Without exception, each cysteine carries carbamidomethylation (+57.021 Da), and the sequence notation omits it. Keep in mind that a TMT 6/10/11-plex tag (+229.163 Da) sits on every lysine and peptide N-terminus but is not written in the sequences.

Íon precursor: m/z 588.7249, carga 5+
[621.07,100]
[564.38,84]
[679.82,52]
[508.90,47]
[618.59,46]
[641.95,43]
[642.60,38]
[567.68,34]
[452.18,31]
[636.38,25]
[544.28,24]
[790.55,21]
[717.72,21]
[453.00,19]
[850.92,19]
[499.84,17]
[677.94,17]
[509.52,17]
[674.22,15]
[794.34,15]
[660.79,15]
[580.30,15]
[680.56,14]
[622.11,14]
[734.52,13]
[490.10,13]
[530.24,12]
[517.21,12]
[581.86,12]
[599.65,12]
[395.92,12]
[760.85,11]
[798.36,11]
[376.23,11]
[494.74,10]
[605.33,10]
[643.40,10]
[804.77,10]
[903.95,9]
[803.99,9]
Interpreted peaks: y1 376.23, b3 530.24, y7^2+ 564.38, y14^3+ 618.59, y8^2+ 621.07, y16^3+ 679.82, b11^2+ 680.56, y10^2+ 734.52
Putative IDs:
  NSVMELIANGTLNILEEENHIK, probability 0.99
Modified residues: only the fixed ones
Chemical formula: C122[13C]8H217N31[15N]2O41S
Precursor error: +1.4 ppm
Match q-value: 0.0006
Source protein: Exportin-5 (XPO5, Q9HAV4)
Species: Homo sapiens

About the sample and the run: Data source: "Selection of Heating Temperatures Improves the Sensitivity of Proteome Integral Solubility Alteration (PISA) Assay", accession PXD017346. Source organism: Homo sapiens. Experimental condition: material: cell line lysate. Proteolytic enzyme: trypsin. How were the spectra acquired? On Orbitrap Fusion, using CID. MS2 resolution: low (0.5 m/z tolerance).